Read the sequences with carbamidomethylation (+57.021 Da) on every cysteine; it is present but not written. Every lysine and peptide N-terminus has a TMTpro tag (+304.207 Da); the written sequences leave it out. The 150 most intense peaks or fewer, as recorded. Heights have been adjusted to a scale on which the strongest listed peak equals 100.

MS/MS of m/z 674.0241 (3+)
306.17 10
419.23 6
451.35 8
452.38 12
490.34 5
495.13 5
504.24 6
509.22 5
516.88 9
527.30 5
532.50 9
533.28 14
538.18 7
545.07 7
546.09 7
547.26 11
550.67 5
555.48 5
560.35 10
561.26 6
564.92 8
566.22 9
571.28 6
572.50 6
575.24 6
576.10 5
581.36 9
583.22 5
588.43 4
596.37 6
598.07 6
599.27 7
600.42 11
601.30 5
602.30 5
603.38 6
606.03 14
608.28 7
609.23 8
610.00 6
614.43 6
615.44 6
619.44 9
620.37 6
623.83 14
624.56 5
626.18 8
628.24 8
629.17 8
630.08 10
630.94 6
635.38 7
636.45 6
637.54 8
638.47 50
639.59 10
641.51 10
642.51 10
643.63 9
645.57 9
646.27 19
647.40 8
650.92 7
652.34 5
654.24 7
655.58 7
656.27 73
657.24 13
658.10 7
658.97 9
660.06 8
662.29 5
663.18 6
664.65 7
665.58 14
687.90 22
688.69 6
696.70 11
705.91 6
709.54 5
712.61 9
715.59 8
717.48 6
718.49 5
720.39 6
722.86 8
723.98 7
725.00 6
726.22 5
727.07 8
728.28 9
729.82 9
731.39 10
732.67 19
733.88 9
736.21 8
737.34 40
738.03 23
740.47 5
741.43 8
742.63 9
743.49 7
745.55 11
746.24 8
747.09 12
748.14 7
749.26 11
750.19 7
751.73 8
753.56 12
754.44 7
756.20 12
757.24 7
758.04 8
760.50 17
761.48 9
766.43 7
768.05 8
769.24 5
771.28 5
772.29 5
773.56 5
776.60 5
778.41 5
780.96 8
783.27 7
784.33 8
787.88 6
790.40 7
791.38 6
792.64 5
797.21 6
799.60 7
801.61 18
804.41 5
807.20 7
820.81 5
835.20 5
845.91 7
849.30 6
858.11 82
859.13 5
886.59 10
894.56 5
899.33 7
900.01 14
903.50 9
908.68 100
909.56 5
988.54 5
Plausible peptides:
1) GLAEDIENEVVQITW (high)
Mods: only the fixed ones
Formula: C84[13C]7H143N19[15N]2O30
Calculated monoisotopic mass: 2019.0485 Da
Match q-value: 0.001
From protein: 116 kDa U5 small nuclear ribonucleoprotein component (EFTUD2, Q15029)
Protein positions: 695-709
Neutral mass: 2019.050 Da
Order not shown by the fragments: G1-D5, N8-E9
Ions assigned: y2 at 306.17, y3 at 419.23, b7 2+ at 516.88, y4 at 547.26, b9 2+ at 638.47, y5 at 646.27, y5 M+1 at 647.40, b10 2+ at 687.90, b11 2+ at 737.34, y6 at 745.55, b5 at 790.40, b12 2+ at 801.61, b13 2+ at 858.11, b6 at 903.50, b14 2+ at 908.68, y8 at 988.54

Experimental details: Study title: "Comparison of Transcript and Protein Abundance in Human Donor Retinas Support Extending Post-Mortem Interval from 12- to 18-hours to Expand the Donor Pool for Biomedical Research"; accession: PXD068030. Sample species: Homo sapiens. Sample details: material: retina (macular punch inferior to fovea); mixed in multiplex: post-mortem interval 12 h and 18 h, 7 donors; fraction: high pH fraction 20% acetonitrile. Peptides were produced with trypsin as the protease. Fragmentation was carried out by CID, with Orbitrap Eclipse as the instrument. Expect fragment mass errors of up to 0.5 m/z.